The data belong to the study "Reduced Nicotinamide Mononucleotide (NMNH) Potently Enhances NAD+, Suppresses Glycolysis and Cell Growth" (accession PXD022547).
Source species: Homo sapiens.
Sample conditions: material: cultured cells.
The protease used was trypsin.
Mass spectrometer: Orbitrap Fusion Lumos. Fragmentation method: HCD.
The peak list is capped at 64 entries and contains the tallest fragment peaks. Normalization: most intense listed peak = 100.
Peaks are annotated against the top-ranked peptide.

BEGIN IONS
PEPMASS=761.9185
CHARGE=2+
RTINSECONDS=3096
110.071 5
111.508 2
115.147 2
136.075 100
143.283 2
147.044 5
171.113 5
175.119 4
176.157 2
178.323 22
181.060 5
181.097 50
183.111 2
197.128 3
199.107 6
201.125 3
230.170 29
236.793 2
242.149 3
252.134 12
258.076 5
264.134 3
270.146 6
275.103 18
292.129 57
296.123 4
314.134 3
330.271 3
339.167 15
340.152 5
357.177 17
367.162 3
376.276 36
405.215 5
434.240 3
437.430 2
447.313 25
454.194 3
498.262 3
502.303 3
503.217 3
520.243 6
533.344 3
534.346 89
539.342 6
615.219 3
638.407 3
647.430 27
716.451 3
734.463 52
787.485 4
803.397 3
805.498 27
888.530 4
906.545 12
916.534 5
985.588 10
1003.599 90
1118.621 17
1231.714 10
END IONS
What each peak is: 136.075 [imm Y], 171.113 [internal PT-CO], 181.097 [internal PT-H2O], 183.111 [internal SI-H2O], 199.107 [internal PT], 201.125 [internal SI], 230.170 [intact tag], 242.149 [internal QL], 252.134 [internal PTA-H2O], 264.134 [a(2)], 270.146 [internal PTA], 275.103 [b(2)-NH3], 292.129 [b(2)], 296.123 [internal DPT-H2O], 314.134 [internal DPT], 357.177 [internal QLD], 376.276 [y(1)], 405.215 [b(3)], 447.313 [y(2)], 502.303 [y(8)++], 503.217 [b(4)-NH3], 520.243 [b(4)], 534.346 [y(3)], 647.430 [y(4)], 716.451 [y(5)-H2O], 734.463 [y(5)], 787.485 [y(6)-H2O], 805.498 [y(6)], 888.530 [y(7)-H2O], 906.545 [y(7)], 985.588 [y(8)-H2O], 1003.599 [y(8)], 1118.621 [y(9)], 1231.714 [y(10)]
Hits:
- YQLDPTASISAK(tmt)	99%
Theoretical neutral mass: 1521.8242 Da | Error: -1.1 ppm | Bond coverage: 10 of 11 | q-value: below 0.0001 | Taxon: Homo sapiens | Neutral mass: 1521.822 Da | Order taken from the database: Y1-Q2